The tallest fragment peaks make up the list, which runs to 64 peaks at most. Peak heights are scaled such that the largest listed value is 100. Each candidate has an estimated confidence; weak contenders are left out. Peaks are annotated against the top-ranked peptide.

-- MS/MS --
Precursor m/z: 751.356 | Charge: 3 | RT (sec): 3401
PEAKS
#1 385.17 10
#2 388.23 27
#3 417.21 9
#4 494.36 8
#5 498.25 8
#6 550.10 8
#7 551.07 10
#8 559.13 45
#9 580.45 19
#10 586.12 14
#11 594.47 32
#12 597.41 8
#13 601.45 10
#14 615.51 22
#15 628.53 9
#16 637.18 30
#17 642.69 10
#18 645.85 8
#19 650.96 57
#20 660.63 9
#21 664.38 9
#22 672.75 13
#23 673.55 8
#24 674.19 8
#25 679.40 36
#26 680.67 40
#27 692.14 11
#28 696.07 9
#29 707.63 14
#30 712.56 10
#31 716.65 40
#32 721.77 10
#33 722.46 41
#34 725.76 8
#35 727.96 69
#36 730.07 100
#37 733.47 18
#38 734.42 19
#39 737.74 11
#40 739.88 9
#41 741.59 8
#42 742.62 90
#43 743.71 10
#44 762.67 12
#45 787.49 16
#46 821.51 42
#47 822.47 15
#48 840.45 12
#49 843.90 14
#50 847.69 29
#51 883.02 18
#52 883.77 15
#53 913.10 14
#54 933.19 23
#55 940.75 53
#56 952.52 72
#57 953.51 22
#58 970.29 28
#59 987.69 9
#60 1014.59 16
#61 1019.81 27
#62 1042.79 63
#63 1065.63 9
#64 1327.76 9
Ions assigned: 388.23: y_4 | 679.40: y_6 +YQ | 821.51: y_8 +AA | 952.52: y_9 +M | 1065.63: y_10 +I | 847.69: y_15++ | 883.02: y_16++ +A | 940.75: y_17++ +D | 1042.79: y_19++ +GF | 727.96: y_20+++ +P | 594.47: b_11++ | 650.96: b_12++ +I | 716.65: b_13++ +M | 787.49: b_15++ +AA | 933.19: b_17++ +YQ | 822.47: y_8 M+1 | 953.51: y_9 M+1
Proposed sequence: APGFDAGDRNWIMAAYQPSGK, probability 0.90
Calculated monoisotopic mass: 2251.0480 Da
From protein: Cytochrome P460 domain-containing protein (BAE27_11125, A0A1E7YLE3)
Position in protein: 39-59
Protein's organism: Acidithiobacillus caldus

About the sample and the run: Species: Acidithiobacillus caldus. Sample conditions: strain: DSM 8584; genome: GCF_000175575.2; setting: axenic continuous culture, 38 °C; medium: Mackintosh basal salt medium with 5 mM potassium tetrathionate, pH 2.0. Protease used: trypsin. Instrument and fragmentation method: LTQ Orbitrap Elite, CID. MS2 resolution: low (0.5 m/z tolerance).